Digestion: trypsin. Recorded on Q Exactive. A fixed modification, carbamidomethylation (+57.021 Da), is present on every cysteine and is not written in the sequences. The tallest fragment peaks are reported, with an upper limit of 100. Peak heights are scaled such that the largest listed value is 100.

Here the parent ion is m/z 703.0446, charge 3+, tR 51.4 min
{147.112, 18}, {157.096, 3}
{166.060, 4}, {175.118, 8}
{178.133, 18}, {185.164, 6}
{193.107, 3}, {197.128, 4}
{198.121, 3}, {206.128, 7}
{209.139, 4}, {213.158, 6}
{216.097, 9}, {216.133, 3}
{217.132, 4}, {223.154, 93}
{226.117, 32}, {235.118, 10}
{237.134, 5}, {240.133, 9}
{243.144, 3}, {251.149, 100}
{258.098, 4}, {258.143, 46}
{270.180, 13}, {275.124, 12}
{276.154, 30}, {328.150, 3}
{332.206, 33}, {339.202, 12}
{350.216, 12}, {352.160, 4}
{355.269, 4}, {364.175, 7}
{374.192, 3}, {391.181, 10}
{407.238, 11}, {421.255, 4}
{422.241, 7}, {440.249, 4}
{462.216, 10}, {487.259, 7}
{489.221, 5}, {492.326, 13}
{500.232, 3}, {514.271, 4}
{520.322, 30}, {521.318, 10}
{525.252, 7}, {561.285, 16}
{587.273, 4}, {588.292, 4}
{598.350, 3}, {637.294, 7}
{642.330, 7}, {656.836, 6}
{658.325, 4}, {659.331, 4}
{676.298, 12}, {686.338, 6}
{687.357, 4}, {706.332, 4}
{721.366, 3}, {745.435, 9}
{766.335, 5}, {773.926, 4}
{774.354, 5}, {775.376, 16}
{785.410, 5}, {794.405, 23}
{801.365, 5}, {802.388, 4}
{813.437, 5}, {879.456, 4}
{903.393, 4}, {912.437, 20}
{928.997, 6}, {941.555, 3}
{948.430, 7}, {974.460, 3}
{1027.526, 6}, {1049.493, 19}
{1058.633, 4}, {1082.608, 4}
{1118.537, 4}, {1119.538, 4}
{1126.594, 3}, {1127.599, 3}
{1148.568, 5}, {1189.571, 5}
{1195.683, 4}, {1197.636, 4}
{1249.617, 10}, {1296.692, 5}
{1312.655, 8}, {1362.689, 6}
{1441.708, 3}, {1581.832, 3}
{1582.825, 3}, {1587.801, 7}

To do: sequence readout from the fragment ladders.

Given a precursor m/z of 703.0446 and a charge of 3+, the neutral mass equals 2106.112 Da.

The y ions, taken from the C-terminus, build up from water plus a proton (19.018):
y1 147.112: +128.094 = K
y2 276.154: +129.042 = E
y3 391.181: +115.027 = D
y4 462.216: +71.035 = A
y5 561.285: +99.069 = V
y7 775.376: +214.091 = a mass that would fit D + V
y8 912.437: +137.061 = H
y9 1049.493: +137.056 = H
y10 1148.568: +99.075 = V
y11 1249.617: +101.049 = T
y12 1362.689: +113.072 = L/I
y14 1587.801: +225.112 = a mass that would fit P + Q
What is left from the last y ion to MH+: 519.32 = a stretch that the mass alone does not identify

b series | from N-terminus | start H+ (1.007):
b2 251.149: +250.142 = a mass that would fit H + L/I
b3 350.216: +99.067 = V
b4 407.238: +57.022 = G
b5 520.322: +113.084 = L/I
b7 745.435: +225.113 = a mass that would fit P + Q
b(n) 1058.633: +313.198 = a stretch that the mass alone does not identify
b(n) 1195.683: +137.050 = H

So far the sequence reads [gap 250.142]VGL[gap 225.113]LTVHH[gap 214.091]VADEK, with masses in place of the unread parts. Mass does not tell L from I, so L stands for either.

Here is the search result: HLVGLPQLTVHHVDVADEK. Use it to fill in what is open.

The gap of 250.142 is HL, calculated 250.143.
The gap of 225.113 is PQ, calculated 225.111.
The gap of 214.091 is VD, calculated 214.095.
Calculated mass 2106.122 Da; observed 2106.112 Da.

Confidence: 0.99
Matched peaks:
147.112 → y1
276.154 → y2
391.181 → y3
462.216 → y4
561.285 → y5
775.376 → y7
912.437 → y8
1049.493 → y9
525.252 → y9 2+
1148.568 → y10
1249.617 → y11
1362.689 → y12
1587.801 → y14
794.405 → y14 2+
879.456 → y16 2+
928.997 → y17 2+
251.149 → b2
350.216 → b3
407.238 → b4
520.322 → b5
745.435 → b7
1058.633 → b10
1195.683 → b11
598.350 → b11 2+
773.926 → b14 2+
258.143 → y2-H2O
785.410 → y14-H2O 2+
332.206 → b3-H2O
941.555 → b9-H2O
223.154 → a2
492.326 → a5
157.096 → internal-VG
185.164 → internal-LV-CO
198.121 → internal-PQ-CO
209.139 → internal-VH-CO
213.158 → internal-LV
226.117 → internal-PQ
237.134 → internal-VH
270.180 → internal-LVG
275.124 → internal-HH
339.202 → internal-LPQ
352.160 → internal-HVD
374.192 → internal-VHH
440.249 → internal-PQLT
489.221 → internal-HHVD
Another precursor seems to contribute: SQAGLFDVSHMGR [z=2] - y1 175.118, b2 216.097, y5 587.273, y6 686.338, y7 801.365, y8 948.430, y10 1118.537, y11 1189.571